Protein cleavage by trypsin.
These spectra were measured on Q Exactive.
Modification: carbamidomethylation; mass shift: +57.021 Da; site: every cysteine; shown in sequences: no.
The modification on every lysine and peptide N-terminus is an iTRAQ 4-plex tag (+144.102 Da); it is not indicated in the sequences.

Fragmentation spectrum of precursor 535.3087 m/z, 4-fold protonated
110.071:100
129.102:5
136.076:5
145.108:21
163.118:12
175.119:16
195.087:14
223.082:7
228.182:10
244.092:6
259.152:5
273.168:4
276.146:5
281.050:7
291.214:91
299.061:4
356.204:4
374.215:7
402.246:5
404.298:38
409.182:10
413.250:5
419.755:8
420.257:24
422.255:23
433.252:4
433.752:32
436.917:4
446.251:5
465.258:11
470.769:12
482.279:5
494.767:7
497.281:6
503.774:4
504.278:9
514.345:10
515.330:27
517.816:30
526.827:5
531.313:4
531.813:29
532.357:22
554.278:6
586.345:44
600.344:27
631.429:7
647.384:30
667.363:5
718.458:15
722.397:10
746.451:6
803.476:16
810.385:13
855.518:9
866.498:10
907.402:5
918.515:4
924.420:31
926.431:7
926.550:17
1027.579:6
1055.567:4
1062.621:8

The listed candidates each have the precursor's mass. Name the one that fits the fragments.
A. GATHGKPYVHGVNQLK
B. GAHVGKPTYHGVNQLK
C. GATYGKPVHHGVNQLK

C, which is GATYGKPVHHGVNQLK.

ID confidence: 0.98
Fragment annotation: Imm-H at 110.071; y1 at 291.214; y2 at 404.298; b6 2+ at 433.752; b8 2+ at 531.813; y3-NH3 at 515.330; b9 2+ at 600.344; y3 at 532.357; intact tag at 145.108; int(HG) at 195.087; b11 3+ at 465.258; b6 at 866.498; y3-H2O at 514.345; b8 at 1062.621; b3 at 374.215; b7 2+ at 482.279; b10 3+ at 446.251; Imm-Y at 136.076; b3-H2O at 356.204; b2 at 273.168